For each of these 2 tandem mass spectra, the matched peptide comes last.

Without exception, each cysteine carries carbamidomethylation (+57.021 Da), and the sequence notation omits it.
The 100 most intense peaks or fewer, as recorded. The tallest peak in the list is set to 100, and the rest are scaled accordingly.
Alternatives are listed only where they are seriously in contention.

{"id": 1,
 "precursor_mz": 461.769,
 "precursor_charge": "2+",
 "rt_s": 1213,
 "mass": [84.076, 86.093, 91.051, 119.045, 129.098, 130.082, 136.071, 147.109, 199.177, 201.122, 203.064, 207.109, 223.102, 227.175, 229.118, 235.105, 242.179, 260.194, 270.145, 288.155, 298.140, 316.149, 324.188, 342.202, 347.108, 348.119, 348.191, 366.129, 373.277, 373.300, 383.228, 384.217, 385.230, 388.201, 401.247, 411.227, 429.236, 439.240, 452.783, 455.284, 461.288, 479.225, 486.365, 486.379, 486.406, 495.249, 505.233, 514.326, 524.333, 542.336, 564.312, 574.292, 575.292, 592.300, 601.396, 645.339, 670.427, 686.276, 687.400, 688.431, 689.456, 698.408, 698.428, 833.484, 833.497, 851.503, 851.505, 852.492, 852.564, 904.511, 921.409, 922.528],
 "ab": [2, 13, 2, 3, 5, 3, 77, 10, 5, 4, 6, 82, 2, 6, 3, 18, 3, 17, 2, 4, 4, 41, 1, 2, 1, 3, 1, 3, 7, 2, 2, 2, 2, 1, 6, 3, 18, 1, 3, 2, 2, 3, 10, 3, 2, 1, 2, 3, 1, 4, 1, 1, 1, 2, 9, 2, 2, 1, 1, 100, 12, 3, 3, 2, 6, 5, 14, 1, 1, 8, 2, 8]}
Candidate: AYSDLLLK (0.99)
Peak identities: 235.105 b(2), 260.194 y(2), 298.140 int SDL-H2O, 316.149 int SDL, 342.202 int DLL, 348.119 int YSD-H2O, 366.129 int YSD, 373.277 y(3), 429.236 int SDLL, 455.284 int DLLL, 486.365 y(4), 601.396 y(5), 688.431 y(6), 833.484 y(7)-H2O, 851.503 y(7), 922.528 precursor

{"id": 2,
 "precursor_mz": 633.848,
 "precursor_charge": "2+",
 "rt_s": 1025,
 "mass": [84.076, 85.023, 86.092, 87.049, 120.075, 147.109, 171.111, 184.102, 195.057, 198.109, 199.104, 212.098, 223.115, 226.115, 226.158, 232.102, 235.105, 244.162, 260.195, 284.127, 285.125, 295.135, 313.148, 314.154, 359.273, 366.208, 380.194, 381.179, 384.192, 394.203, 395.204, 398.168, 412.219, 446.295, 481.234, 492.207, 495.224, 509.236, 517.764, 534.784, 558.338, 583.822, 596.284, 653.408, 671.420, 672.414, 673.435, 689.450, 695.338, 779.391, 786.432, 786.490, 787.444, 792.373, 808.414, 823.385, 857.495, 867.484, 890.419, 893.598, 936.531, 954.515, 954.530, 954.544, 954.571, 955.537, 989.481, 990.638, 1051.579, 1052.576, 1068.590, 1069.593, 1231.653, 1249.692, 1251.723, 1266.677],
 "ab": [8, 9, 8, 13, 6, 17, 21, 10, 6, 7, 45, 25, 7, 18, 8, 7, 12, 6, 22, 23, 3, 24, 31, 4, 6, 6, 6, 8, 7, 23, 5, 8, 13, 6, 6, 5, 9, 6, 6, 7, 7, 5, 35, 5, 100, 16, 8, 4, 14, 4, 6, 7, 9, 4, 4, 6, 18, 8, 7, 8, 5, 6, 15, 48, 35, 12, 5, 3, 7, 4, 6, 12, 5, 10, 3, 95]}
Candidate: TPNPADPQSVIK (0.98)
Peak identities: 147.109 y(1), 171.111 a(2), 199.104 b(2), 260.195 y(2), 295.135 b(3)-H2O, 313.148 b(3), 314.154 b(3) iso1, 380.194 int PNPA, 412.219 int PQSV, 446.295 y(4), 481.234 b(5), 509.236 int PADPQ, 534.784 y(10)²⁺, 786.432 y(7), 954.530 y(9), 955.537 y(9) iso1

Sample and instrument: Origin (species): Schistosoma haematobium. First in-depth proteomic characterisation of Schistosoma haematobium extracts that interact with the host: adult excretory/secretory products, adult tegument, egg excretory/secretory products and soluble egg antigens. Adult ES, tegument and egg ES were fractionated by OFFGEL electrophoresis into 24 fractions per replicate, while soluble egg antigen samples were digested in solution; numbers of replicates differ between extracts. Experimental condition: run type: fraction series; strain: Egyptian strain; extract: OFFGEL fraction, trypsin digest; fraction: 11. The peptides come from proteins digested with trypsin. Acquisition was done on TripleTOF 5600.